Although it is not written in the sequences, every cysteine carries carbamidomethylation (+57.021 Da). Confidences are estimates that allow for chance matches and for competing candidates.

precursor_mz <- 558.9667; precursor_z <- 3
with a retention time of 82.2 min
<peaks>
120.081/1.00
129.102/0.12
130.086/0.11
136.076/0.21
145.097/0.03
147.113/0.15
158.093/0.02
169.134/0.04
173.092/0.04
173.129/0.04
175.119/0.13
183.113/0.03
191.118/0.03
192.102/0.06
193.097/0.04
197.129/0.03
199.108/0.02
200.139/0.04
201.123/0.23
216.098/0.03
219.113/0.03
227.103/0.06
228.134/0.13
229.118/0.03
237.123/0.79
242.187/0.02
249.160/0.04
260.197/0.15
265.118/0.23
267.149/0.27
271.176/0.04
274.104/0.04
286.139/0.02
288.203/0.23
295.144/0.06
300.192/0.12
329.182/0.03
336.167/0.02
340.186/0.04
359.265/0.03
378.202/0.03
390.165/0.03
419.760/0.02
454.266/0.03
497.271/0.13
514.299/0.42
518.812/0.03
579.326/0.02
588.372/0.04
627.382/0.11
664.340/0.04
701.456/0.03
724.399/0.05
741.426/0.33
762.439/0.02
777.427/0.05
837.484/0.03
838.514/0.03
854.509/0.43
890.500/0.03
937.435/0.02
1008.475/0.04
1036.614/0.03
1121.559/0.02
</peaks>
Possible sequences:
1) FFATGDPTHITNIIK, probability 0.99
PTMs: none; Explained intensity: 33%; Bonds covered: 7 of 14; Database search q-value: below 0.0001; Protein: Glutamate racemase (murI, P63637); Location: 236-250; Organism: Staphylococcus aureus; Measured neutral mass: 1673.878 Da; Residues the ladder does not order: A3-D6, P7-T8, T11-I13
Explained peaks:
m/z 120.081: imm. F
m/z 129.102: y1-H2O
m/z 130.086: y1-NH3
m/z 147.113: y1
m/z 242.187: y2-H2O
m/z 260.197: y2
m/z 267.149: a2
m/z 274.104: int. TGD
m/z 295.144: b2
m/z 329.182: int. ITN
m/z 336.167: int. PTH
m/z 419.760: y7²⁺
m/z 518.812: y9²⁺
m/z 588.372: y5
m/z 664.340: int. PTHITN
m/z 701.456: y6
m/z 838.514: y7
m/z 1036.614: y9

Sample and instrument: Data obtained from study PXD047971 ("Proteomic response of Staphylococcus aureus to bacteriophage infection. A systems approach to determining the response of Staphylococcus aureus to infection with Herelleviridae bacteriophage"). The sample analysed here came from Staphylococcus aureus. The study asks how a phage-resistant clinical Staphylococcus aureus strain of sequence type 239 responds to infection with a Herelleviridae phage. Exponential cultures were either infected with phage vB_SauM-515A1 at MOI 10 or left uninfected for 30 min, in three biological replicates, and analysed by proteomics alongside transcriptomics. Conditions of this sample: strain: SA191REV (sequence type 239); material: cells; medium: LB. Proteolysis was carried out with trypsin. Instrument of acquisition: Q Exactive HF.